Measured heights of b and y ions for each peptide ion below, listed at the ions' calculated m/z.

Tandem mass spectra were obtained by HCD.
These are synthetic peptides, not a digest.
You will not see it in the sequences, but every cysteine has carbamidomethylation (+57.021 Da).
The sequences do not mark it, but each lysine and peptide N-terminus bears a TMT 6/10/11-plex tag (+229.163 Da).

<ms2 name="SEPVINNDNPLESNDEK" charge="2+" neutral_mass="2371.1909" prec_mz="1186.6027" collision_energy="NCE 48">
<mz>317.202 376.276 446.245 505.318 543.298 620.345 642.366 734.388 755.450 821.420 869.493 950.463 1098.563 1160.600</mz>
<intensity>0.87 0.40 1.00 0.42 0.66 0.07 0.42 0.04 0.10 0.08 0.04 0.04 0.04 0.03</intensity>
<assignment>"b1+" "y1+" "b2+" "y2+" "b3+" "y3+" "b4+" "y4+" "b5+" "y5+" "b6+" "y6+" "b8+" "y8+"</assignment>
</ms2>

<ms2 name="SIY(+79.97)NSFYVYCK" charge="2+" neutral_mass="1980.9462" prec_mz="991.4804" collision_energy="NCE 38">
<mz>317.202 376.276 430.286 536.306 673.316 699.370 787.359 798.438 874.391 961.501 1021.459 1108.570 1184.523 1195.602 1283.591</mz>
<intensity>0.40 1.00 0.22 0.33 0.07 0.44 0.14 0.17 0.05 0.12 0.09 0.07 0.14 0.06 0.07</intensity>
<assignment>"b1+" "y1+" "b2+" "y2+" "b3+" "y3+" "b4+" "y4+" "b5+" "y5+" "b6+" "y6+" "b7+" "y7+" "b8+"</assignment>
</ms2>

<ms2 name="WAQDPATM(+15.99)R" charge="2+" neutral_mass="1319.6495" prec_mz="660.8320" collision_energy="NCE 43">
<mz>175.119 416.250 487.287 591.292 615.345 730.372 898.462</mz>
<intensity>0.58 0.56 0.36 0.08 0.25 1.00 0.06</intensity>
<assignment>"y1+" "b1+" "b2+" "y5+" "b3+" "b4+" "b6+"</assignment>
</ms2>

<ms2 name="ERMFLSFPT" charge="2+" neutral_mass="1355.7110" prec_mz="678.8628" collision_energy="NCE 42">
<mz>217.118 359.213 364.187 397.215 453.757 497.273 515.314 570.807 619.334 646.354 793.423 906.507 993.539 998.513 1140.607</mz>
<intensity>1.00 0.08 0.03 0.14 0.13 0.29 0.10 0.05 0.02 0.04 0.12 0.10 0.24 0.01 0.07</intensity>
<assignment>"y2+" "b1+" "y3+" "b4++" "b5++" "b6++" "b2+" "b7++" "b8++" "b3+" "b4+" "b5+" "b6+" "y8+" "b7+"</assignment>
</ms2>

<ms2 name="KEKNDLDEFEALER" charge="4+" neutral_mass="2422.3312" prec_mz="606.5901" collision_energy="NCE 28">
<mz>175.119 434.938 472.632 488.283 510.975 553.989 603.012 617.325 646.026 669.705 707.400 750.414 893.436 1121.547</mz>
<intensity>0.17 1.00 0.09 0.13 0.52 0.17 0.13 0.09 0.22 0.13 0.04 0.09 0.09 0.13</intensity>
<assignment>"y1+" "b5+++" "b6+++" "y4+" "b7+++" "b8+++" "b9+++" "y5+" "b10+++" "b11+++" "b12+++" "b13+++" "y7+" "y9+"</assignment>
</ms2>